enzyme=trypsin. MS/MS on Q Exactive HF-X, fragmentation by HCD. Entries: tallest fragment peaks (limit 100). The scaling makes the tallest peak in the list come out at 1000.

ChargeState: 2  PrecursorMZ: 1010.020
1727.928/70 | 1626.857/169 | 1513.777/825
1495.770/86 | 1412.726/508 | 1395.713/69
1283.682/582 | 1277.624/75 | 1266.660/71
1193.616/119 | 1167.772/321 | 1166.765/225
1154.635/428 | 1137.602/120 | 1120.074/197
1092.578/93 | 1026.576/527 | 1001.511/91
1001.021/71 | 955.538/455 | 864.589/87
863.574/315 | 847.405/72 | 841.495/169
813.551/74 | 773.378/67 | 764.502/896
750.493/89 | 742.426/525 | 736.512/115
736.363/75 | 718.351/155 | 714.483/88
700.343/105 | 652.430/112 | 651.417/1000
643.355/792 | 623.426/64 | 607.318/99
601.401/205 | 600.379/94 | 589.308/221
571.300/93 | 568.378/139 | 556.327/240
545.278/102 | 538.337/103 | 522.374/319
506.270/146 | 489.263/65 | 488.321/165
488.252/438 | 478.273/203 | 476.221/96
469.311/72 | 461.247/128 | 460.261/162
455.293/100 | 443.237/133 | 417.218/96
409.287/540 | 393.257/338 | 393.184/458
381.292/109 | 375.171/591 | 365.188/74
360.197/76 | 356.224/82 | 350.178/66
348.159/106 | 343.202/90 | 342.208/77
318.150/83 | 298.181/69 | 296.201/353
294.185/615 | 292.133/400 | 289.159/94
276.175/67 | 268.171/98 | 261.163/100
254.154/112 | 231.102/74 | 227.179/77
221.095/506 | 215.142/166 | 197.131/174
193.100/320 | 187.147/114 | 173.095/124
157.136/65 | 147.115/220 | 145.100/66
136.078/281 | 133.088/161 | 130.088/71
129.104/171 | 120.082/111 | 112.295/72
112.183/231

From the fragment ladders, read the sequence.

Charge 2+ and m/z 1010.020 put the neutral mass of the precursor at 2018.025 Da.

y ions in order from the C-terminus, measured from water plus a proton (19.018):
y1 147.115: +128.097 = K
y2 294.185: +147.070 = F
y3 393.257: +99.072 = V
y4 556.327: +163.070 = Y
y5 643.355: +87.028 = S
y6 742.426: +99.071 = V
y7 841.495: +99.069 = V
y8 955.538: +114.043 = N
y9 1026.576: +71.038 = A
y10 1154.635: +128.059 = Q
y11 1283.682: +129.047 = E
y12 1412.726: +129.044 = E
y13 1513.777: +101.051 = T
y14 1626.857: +113.080 = L/I
From the last y ion to the intact peptide (MH+): 392.18 = an unread stretch

b series, reading in from the N-terminus, initial value a proton (1.007):
b2 221.095: +220.088 = possibly G + Y
b3 292.133: +71.038 = A
b4 393.184: +101.051 = T
b5 506.270: +113.086 = L/I
b6 607.318: +101.048 = T
b7 736.363: +129.045 = E
b? 1277.624: +541.261 = an unread stretch

Result: {220.088}ATLTEEQANVVSYVFK, incomplete where a mass is shown. L = Leu or Ile.

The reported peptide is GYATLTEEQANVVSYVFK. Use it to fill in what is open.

GY accounts for the 220.088 gap (calc. 220.085).
Peptide mass: 2018.000 Da (calculated).

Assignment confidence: firm, 99%
Annotation:
ion	m/z
imm. F	120.082
y1-H2O+	129.104
y1-NH3+	130.088
imm. Y	136.078
int AT-CO	145.100
y1+	147.115
int AT	173.095
int TL-CO	187.147
a2+	193.100
int TL-H2O	197.131
int TL	215.142
b2+	221.095
int TE	231.102
y2-H2O+	276.175
b3+	292.133
y2+	294.185
int VSY	350.178
a4+	365.188
b4-H2O+	375.171
b4+	393.184
y3+	393.257
a5+	478.273
b5-H2O+	488.252
b5+	506.270
y4+	556.327
b6-H2O+	589.308
b6+	607.318
y5+	643.355
b7-H2O+	718.351
b7+	736.363
y6+	742.426
y7+	841.495
y8+	955.538
p-H2O++	1001.021
p-NH3++	1001.511
y9+	1026.576
y10-NH3+	1137.602
y10+	1154.635
y11-NH3+	1266.660
b12+	1277.624
y11+	1283.682
y12+	1412.726
y13-H2O+	1495.770
y13+	1513.777
y14+	1626.857